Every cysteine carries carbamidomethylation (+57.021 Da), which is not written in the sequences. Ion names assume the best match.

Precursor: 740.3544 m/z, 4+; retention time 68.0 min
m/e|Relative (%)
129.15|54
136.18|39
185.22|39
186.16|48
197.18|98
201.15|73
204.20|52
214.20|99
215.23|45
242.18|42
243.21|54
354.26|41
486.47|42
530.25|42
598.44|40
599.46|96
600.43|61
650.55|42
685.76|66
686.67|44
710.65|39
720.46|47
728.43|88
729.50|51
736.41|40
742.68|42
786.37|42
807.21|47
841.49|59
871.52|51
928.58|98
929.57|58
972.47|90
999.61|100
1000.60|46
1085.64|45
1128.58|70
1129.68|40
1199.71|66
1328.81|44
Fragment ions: none
First choice: no peptide assigned

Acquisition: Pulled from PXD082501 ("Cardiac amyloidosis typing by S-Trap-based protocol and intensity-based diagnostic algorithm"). Organism(s): Homo sapiens. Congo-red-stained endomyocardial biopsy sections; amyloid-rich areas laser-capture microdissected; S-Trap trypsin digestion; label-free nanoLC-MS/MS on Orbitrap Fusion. Conditions of this sample: material: endomyocardial biopsy, amyloid-rich microdissected area; clinical group: cardiac amyloidosis; extract: S-Trap tryptic digest. Digestion protease: trypsin. The spectra come from Orbitrap Fusion, and fragmentation was by HCD. Fragment m/z values are accurate only to about 0.5.